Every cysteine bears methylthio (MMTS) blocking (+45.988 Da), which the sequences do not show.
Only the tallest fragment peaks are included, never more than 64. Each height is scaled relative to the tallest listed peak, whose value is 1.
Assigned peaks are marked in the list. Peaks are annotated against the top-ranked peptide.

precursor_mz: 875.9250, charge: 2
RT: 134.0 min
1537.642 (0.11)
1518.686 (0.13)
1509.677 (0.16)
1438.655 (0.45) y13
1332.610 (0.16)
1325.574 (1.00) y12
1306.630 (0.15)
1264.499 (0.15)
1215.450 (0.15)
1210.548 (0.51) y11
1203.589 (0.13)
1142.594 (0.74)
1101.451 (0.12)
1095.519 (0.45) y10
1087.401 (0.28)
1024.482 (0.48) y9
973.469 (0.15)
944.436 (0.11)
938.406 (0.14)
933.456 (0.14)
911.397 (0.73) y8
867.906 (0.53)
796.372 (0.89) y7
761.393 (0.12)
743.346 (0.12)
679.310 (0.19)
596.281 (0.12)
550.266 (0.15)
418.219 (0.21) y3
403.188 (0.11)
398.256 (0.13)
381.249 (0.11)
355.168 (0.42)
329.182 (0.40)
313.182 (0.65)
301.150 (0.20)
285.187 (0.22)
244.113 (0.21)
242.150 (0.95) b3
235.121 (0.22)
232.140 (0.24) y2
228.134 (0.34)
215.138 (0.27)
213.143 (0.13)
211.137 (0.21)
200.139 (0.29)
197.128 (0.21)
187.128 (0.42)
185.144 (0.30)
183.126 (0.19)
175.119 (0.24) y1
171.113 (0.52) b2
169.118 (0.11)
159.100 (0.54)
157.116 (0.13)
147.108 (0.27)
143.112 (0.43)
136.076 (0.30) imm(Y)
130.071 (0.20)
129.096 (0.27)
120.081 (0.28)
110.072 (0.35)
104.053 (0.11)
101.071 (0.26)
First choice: GLAALDDALDGGTYWGR (confidence 99%)
PTMs: none; Chemical formula: C77H115N21O26; Theoretical neutral mass: 1749.8322 Da; Precursor error: +1.8 ppm; Observed mass: 1749.835 Da

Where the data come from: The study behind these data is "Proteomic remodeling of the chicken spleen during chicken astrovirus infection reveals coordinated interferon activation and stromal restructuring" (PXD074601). Sample from Gallus gallus. The sample: strain: specific-pathogen-free White Leghorn; material: spleen; time: 4 days post-infection. Digest: trypsin. Analysis was carried out on Q Exactive.